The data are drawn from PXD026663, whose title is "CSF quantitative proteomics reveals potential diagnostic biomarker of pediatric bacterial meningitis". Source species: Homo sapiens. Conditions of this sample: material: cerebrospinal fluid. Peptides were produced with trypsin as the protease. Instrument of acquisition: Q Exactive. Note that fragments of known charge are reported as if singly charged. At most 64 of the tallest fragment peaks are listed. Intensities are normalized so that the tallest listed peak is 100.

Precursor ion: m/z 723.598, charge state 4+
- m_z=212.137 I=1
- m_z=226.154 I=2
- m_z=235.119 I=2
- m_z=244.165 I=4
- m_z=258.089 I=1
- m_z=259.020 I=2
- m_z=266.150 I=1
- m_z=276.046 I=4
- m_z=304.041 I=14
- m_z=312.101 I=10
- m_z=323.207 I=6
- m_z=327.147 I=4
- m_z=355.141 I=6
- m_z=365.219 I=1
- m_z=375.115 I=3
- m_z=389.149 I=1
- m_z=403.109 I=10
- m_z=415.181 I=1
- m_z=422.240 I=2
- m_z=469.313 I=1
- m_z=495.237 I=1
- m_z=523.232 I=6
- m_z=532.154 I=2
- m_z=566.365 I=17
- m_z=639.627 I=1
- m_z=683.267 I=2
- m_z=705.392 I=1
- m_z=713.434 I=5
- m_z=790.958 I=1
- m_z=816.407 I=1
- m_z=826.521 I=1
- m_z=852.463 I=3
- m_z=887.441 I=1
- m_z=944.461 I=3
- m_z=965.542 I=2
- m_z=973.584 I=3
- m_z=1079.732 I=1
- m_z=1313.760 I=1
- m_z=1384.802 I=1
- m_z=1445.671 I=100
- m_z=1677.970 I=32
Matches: {"C[Pyro-carbamidomethyl]C[Carbamidomethyl]VEC[Carbamidomethyl]PPC[Carbamidomethyl]PAPPVAGPSVFLFPPKPK": "90%"}
PTMs: cyclised carbamidomethylation on C1, carbamidomethylation on C2, carbamidomethylation on C5 and carbamidomethylation on C8
Calculated monoisotopic mass: 2890.3679 Da
Bond coverage: 13 of 25
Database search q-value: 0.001
Source protein: Immunoglobulin heavy constant gamma 2 (IGHG2, P01859)
Protein positions: 102-127
Observed mass: 2890.363 Da
Residues the ladder does not order: C1-C2, C5-A10, P12-V13, G15-V18, P23-K24, P25-K26
Identified fragments: 244.17 y2; 469.31 y4; 566.37 y5; 713.43 y6; 826.52 y7; 973.58 y8; 1313.76 y12; 1384.80 y13; 790.96 y15 2+; 1677.97 y16; 304.04 b2; 403.11 b3; 532.15 b4; 226.15 y2-H2O; 276.05 a2; 375.12 a3; 266.15 internal PAP; 323.21 internal PPK; 355.14 internal C[Carbamidomethyl]PP; 365.22 internal APPV; 389.15 internal C[Carbamidomethyl]VE; 422.24 internal PPVAG; 523.23 internal PPC[Carbamidomethyl]PA